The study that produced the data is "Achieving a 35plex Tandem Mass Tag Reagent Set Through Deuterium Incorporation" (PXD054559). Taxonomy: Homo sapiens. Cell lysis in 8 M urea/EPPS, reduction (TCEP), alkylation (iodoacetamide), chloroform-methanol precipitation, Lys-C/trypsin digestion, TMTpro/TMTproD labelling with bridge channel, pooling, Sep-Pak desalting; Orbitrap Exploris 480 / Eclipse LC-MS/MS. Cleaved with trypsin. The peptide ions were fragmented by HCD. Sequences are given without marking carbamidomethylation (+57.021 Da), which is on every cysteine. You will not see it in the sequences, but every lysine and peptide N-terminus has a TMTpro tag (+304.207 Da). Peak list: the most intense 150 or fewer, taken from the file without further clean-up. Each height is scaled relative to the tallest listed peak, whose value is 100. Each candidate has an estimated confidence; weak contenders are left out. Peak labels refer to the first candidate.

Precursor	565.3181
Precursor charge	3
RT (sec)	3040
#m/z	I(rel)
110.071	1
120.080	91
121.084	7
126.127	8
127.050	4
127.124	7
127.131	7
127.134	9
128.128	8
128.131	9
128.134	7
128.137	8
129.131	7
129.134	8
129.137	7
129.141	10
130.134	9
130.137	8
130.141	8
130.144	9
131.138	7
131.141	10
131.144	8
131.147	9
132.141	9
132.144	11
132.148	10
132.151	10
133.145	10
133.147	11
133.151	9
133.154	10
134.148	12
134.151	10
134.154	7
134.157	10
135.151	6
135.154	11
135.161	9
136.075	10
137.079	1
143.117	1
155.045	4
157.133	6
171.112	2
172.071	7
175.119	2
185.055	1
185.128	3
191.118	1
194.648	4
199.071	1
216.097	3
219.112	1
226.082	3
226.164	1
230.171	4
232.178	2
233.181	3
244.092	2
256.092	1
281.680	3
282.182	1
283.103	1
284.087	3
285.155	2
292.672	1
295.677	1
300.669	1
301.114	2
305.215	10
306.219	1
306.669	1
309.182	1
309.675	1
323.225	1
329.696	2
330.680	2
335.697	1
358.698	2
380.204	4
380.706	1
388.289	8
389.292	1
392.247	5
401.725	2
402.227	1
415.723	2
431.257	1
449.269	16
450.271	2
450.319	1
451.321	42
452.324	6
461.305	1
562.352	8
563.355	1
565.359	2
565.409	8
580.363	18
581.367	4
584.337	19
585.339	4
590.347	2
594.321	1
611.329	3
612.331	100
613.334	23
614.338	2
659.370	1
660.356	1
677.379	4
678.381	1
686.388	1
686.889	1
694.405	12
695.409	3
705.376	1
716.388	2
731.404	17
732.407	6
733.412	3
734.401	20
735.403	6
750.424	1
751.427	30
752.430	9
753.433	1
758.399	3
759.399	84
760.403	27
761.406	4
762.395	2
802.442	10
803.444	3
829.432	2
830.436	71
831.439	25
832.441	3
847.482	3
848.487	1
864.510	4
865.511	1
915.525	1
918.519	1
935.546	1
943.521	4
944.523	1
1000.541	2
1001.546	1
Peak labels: y1 451.32, y1++ 226.16, y2 580.36, y3 694.41, y4 751.43, y5 864.51, y6 935.55, b1 392.25, b2 449.27, b3 612.33, b4 759.40, b5 830.44, b6 943.52, b7 1000.54, y2-H2O 562.35, y2-H2O++ 281.68, y3-NH3 677.38, y4-H2O 733.41, y4-NH3 734.40, y5-NH3 847.48, y6-NH3 918.52, b2-H2O 431.26, b3-H2O 594.32, a3 584.34, a4 731.40, a5 802.44, a6 915.53, int(LG-CO) 143.12, int(AL-CO) 157.13, int(LG) 171.11, int(GN) 172.07, int(AL) 185.13, int(FA-CO) 191.12, int(NE-CO) 216.10, int(FA) 219.11, int(NE-H2O) 226.08, int(NE) 244.09, int(GNE-H2O) 283.10, int(LGN) 285.16, int(GNE) 301.11, F immonium 120.08, Y immonium 136.08, cleaved tag 305.22, tag reporter 126.13, tag reporter 127.12, tag reporter 127.13, tag reporter 127.13, tag reporter 128.13, tag reporter 128.13, tag reporter 128.13, tag reporter 128.14, tag reporter 129.13, tag reporter 129.13, tag reporter 129.14, tag reporter 129.14, tag reporter 130.13, tag reporter 130.14, tag reporter 130.14, tag reporter 130.14, tag reporter 131.14, tag reporter 131.14, tag reporter 131.14, tag reporter 131.15, tag reporter 132.14, tag reporter 132.14, tag reporter 132.15, tag reporter 132.15, tag reporter 133.15, tag reporter 133.15, tag reporter 133.15, tag reporter 133.15, tag reporter 134.15, tag reporter 134.15, tag reporter 134.15, tag reporter 134.16, tag reporter 135.15, tag reporter 135.15, tag reporter 135.16, F immonium M+1 121.08, Y immonium M+1 137.08, y2-H2O++ M+1 282.18, cleaved tag M+1 306.22, b2 M+1 450.27, y1 M+1 452.32, y2-H2O M+1 563.36, y2 M+1 581.37, a3 M+1 585.34, b3 M+1 613.33, b3 M+2 614.34, y3-NH3 M+1 678.38, y3 M+1 695.41, a4 M+1 732.41, y4-NH3 M+1 735.40, y4 M+1 752.43, y4 M+2 753.43, b4 M+1 760.40, b4 M+2 761.41, a5 M+1 803.44, b5 M+1 831.44, b5 M+2 832.44, y5-NH3 M+1 848.49, y5 M+1 865.51, b6 M+1 944.52, b7 M+1 1001.55
Sequences that fit: {"SGYFALGNEK": "99%"}
Modified residues: only the fixed ones | Elemental formula: C65[13C]14H122N14[15N]4O22 | Calculated monoisotopic mass: 1692.9332 Da | Precursor error: -0.4 ppm | Cleavages seen: 9 of 9 | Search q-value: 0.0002 | Neutral mass: 1692.932 Da